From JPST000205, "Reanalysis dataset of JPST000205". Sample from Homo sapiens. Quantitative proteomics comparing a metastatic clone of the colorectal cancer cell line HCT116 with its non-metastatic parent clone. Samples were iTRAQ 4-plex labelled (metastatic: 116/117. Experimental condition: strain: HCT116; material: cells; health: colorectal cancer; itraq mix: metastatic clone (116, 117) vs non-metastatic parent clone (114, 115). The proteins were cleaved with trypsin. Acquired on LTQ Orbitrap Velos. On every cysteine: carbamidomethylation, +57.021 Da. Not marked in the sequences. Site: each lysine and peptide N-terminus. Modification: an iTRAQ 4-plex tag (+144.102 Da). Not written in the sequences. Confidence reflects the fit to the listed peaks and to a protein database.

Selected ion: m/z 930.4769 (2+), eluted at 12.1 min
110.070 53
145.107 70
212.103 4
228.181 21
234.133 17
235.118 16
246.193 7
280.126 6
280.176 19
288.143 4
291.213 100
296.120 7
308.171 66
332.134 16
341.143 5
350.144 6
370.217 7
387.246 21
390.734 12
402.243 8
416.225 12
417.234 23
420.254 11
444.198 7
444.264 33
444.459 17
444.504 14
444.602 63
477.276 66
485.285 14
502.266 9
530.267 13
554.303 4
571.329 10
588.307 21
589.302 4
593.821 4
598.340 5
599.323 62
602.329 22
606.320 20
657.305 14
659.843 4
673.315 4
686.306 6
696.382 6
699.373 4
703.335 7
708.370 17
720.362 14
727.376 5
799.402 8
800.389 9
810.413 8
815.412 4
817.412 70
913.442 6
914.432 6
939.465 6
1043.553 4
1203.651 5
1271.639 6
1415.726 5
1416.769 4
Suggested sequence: YHPDKNPNEGEK (99%)
Chemical formula: C73[13C]9H126N21[15N]3O25
Calculated monoisotopic mass: 1858.9539 Da
Precursor error: -7.9 ppm
Matched intensity: 72%
Bond coverage: 10 of 11
Protein: DnaJ homolog subfamily A member 1 (DNAJA1, P31689)
Protein positions: 33-44
Order not shown by the fragments: K5-N6
Interpreted peaks: 291.213 = y1, 145.107 = cleaved tag, 817.412 = y6, 477.276 = y3, 308.171 = b1, 599.323 = internal PDKN, 110.070 = imm. H, 417.234 = a2, 602.329 = y8 2+, 387.246 = internal KN, 588.307 = y4-H2O, 606.320 = y4, 280.176 = a1, 708.370 = y10 2+, 235.118 = internal HP, 485.285 = internal PDK, 657.305 = b4, 720.362 = y5, 420.254 = y2, 502.266 = internal DKN, 800.389 = y6-NH3, 810.413 = internal PDKNPN, 799.402 = y6-H2O, 402.243 = y2-H2O, 703.335 = y5-NH3, 350.144 = internal HPD, 914.432 = y7-NH3, 696.382 = internal PDKNP, 913.442 = y7-H2O, 1415.726 = y10, 341.143 = internal PNE, 598.340 = internal KNPN, 1203.651 = y8, 212.103 = internal NP, 589.302 = y4-H2O isotope, 659.843 = y9 2+, 1043.553 = b6, 593.821 = y8-NH3 2+